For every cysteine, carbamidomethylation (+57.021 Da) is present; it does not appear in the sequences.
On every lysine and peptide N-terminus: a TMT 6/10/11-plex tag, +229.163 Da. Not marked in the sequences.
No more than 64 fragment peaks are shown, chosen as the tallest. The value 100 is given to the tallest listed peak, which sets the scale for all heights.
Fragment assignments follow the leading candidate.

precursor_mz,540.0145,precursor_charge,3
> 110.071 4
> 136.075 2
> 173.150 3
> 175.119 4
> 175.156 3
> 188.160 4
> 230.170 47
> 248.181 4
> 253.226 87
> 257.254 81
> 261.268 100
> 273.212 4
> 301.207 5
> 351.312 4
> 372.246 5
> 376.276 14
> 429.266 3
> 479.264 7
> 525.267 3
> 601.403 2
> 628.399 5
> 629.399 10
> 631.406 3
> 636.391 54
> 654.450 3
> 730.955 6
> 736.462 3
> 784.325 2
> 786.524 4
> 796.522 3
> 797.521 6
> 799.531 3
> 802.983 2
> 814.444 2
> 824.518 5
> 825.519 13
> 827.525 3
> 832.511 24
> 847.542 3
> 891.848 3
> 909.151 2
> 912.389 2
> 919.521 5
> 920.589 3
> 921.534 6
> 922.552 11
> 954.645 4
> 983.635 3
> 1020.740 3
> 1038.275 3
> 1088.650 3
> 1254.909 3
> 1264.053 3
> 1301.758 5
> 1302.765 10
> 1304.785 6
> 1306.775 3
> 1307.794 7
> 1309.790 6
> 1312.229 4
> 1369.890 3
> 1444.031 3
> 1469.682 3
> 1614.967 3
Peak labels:
m/z 376.276: y(1) +K
m/z 636.391: y(3) +PY
m/z 832.511: y(5) +PV
m/z 301.207: b(1) +A
m/z 372.246: b(2) +A
m/z 429.266: b(3) +G
m/z 786.524: b(4) +K
m/z 273.212: a(1)
m/z 136.075: immonium Y
m/z 230.170: cleaved tag
Candidates, best first:
- AAGKPVPYK (99%)
Calculated mass: 1617.0222 Da | Share of listed intensity explained: 25% | Backbone bonds with an ion: 6 of 8 | From protein: UDP-glucose 4-epimerase (MGAL_10B002216, A0A8B6EYS4) | Protein's organism: Mytilus galloprovincialis | Measured neutral mass: 1617.022 Da

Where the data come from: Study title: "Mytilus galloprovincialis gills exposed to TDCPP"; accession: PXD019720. The sample comes from Mytilus galloprovincialis. Recorded for this sample: run type: fraction series; material: gills; mixed conditions: control, solvent control (acetone) and TDCPP 10 µg/L at 7 and 28 days; extract: high pH reversed-phase peptide fraction; fraction: fraction 7. Proteolytic enzyme: trypsin. MS/MS acquired on LTQ Orbitrap Elite.